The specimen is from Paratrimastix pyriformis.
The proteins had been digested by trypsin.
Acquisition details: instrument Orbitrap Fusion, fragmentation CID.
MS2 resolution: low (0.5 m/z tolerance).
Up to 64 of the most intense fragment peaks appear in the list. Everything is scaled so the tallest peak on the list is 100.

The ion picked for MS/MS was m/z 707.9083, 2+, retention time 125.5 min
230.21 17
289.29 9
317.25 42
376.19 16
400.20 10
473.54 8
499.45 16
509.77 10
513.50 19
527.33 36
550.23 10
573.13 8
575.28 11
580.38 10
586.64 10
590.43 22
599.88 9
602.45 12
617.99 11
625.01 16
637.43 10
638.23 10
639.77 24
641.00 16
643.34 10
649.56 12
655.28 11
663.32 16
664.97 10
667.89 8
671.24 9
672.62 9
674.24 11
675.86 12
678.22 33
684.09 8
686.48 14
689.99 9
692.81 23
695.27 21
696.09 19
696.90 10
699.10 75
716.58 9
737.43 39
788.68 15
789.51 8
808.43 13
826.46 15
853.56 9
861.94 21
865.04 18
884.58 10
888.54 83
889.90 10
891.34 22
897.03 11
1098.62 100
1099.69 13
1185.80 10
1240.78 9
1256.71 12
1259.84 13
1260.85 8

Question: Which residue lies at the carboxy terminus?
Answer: R, that is, arginine.

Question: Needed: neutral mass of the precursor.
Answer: The value is 1413.802 Da, the product of (m/z − 1.00728) and 2.

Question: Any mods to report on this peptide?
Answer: Yes, the peptide bears a TMT 6/10/11-plex tag on the N-terminus.

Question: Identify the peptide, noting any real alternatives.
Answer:
  [TMT6plex]-SPLPLPGFMAR (confidence 0.95)

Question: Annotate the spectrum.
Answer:
ion	m/z
a1	289.29
b1	317.25
a3	499.45
b3	527.33
y6	678.22
prec-H2O++	699.10
b5	737.43
y8	888.54
y10	1098.62
y10 M+1	1099.69
b10	1240.78

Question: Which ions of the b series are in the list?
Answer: b1, b3, b5 and b10.

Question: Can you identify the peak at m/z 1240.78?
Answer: At m/z 1240.78: b10, corresponding to the first 10 residues (SPLPLPGFMA), charge 1+.